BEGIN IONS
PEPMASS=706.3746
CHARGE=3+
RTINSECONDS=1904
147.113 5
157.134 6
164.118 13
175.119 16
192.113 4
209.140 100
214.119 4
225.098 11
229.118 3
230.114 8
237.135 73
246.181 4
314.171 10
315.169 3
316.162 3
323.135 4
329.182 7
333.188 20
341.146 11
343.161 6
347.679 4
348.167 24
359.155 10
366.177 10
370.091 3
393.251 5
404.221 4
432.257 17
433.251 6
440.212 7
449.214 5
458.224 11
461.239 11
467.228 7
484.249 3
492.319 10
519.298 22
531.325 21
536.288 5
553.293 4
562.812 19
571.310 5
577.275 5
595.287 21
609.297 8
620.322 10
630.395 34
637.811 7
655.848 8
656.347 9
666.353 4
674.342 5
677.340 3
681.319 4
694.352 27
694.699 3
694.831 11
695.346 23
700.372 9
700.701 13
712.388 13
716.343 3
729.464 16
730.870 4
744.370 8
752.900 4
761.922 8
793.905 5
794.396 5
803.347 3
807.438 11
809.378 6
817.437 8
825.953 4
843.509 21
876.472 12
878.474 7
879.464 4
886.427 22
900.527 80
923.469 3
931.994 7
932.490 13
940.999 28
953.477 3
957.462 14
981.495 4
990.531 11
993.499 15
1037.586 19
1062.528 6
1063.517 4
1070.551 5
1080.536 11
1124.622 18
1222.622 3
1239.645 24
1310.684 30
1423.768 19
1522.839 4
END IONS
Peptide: HVETQVLADSHGNVVVVGTR
Chance of being right: 0.99
Formula: C90H149N29O30
Error: -0.3 ppm
Backbone bonds with an ion: 18 of 19
Organism: Frankia alni
Observed mass: 2116.102 Da
Matched peaks: y1 +R (175.119); y3 +GT (333.188); y4 +V (432.257); y5 +V (531.325); y6 +V (630.395); y7 +V (729.464); y8 +N (843.509); y9 +G (900.527); y10 +H (1037.586); y10²⁺ (519.298); y11 +S (1124.622); y11²⁺ (562.812); y12 +D (1239.645); y12²⁺ (620.322); y13 +A (1310.684); y13²⁺ (655.848); y14 +L (1423.768); y14²⁺ (712.388); y15 +V (1522.839); y15²⁺ (761.922); y16²⁺ +Q (825.953); y17²⁺ +T (876.472); y18²⁺ +E (940.999); y19²⁺ +V (990.531); b2 +HV (237.135); b3 +E (366.177); b4 +T (467.228); b5 +Q (595.287); b6 +V (694.352); b6²⁺ (347.679); b7 +L (807.438); b7²⁺ (404.221); b8 +A (878.474); b9 +D (993.499); b10 +S (1080.536); b11²⁺ +H (609.297); b12²⁺ +G (637.811); b13²⁺ +N (694.831); b14²⁺ +V (744.370); b15²⁺ +V (793.905); y3-NH3 (316.162); y12-NH3 (1222.622); y16-NH3²⁺ (817.437); y18-H2O²⁺ (931.994); y18-NH3²⁺ (932.490); b3-H2O (348.167); b4-H2O (449.214); b5-H2O (577.275); b10-H2O (1062.528); b10-NH3 (1063.517); a2 (209.140); a6 (666.353); p-H2O³⁺ (700.372); p-NH3³⁺ (700.701); int SH (225.098); int VE (229.118); int TQ (230.114); int TQV (329.182); int ETQ-H2O (341.146); int ETQ (359.155); int VETQ (458.224); y13²⁺ iso1 (656.347)
Probably co-isolated: AAAEIAPDAEVEAR (2+), giving b3 (214.119); b4 (343.161); y8 (886.427); y9 (957.462); y10 (1070.551)

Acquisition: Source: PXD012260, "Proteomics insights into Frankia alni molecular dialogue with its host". The biological material was derived from Frankia alni ACN14a. Recorded for this sample: strain: ACN14a. enzyme=trypsin. The instrument was Q Exactive.